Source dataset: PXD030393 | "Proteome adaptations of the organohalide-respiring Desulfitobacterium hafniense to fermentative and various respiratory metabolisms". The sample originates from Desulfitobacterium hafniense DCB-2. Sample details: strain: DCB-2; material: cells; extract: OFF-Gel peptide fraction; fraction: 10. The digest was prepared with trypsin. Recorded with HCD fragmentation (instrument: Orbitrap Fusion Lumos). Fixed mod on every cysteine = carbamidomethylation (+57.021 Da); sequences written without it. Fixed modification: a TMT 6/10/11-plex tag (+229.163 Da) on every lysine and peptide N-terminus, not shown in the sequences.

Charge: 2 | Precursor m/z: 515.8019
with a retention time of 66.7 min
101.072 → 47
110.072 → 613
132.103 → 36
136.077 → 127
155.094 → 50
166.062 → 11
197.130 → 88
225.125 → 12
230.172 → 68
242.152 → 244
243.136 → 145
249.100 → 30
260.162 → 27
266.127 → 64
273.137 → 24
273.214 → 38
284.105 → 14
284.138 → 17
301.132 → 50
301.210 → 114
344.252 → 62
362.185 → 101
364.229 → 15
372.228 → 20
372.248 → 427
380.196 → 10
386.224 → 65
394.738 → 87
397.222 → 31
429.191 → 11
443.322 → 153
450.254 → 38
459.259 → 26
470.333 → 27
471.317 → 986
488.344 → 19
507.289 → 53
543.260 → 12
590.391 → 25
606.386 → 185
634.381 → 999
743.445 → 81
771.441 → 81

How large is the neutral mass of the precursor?
With 1.00728 as the proton mass, (m/z − 1.00728) × 2 = 1029.589 Da.

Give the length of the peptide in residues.
The peptide has 7 residues.

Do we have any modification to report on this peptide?
No modifications to list.

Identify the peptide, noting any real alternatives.
1. AAVYHQL [99%]

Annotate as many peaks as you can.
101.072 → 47 immonium Q
110.072 → 613 immonium H
132.103 → 36 y1
136.077 → 127 immonium Y
155.094 → 50 unknown
166.062 → 11 unknown
197.130 → 88 unknown
225.125 → 12 unknown
230.172 → 68 intact tag
242.152 → 244 y2-H2O
243.136 → 145 y2-NH3
249.100 → 30 unknown
260.162 → 27 y2
266.127 → 64 int(HQ)
273.137 → 24 int(YH-CO)
273.214 → 38 a1
284.105 → 14 unknown
284.138 → 17 unknown
301.132 → 50 int(YH)
301.210 → 114 b1
344.252 → 62 a2
362.185 → 101 unknown
364.229 → 15 unknown
372.228 → 20 unknown
372.248 → 427 b2
380.196 → 10 y3-NH3
386.224 → 65 b5++
394.738 → 87 unknown
397.222 → 31 y3
429.191 → 11 int(YHQ)
443.322 → 153 a3
450.254 → 38 b6++
459.259 → 26 unknown
470.333 → 27 unknown
471.317 → 986 b3
488.344 → 19 unknown
507.289 → 53 prec-NH3++
543.260 → 12 y4-NH3
590.391 → 25 unknown
606.386 → 185 a4
634.381 → 999 b4
743.445 → 81 a5
771.441 → 81 b5

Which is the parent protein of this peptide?
Glutamine--scyllo-inositol transaminase (Dhaf_4493, B8FWJ6), residues 257 to 263.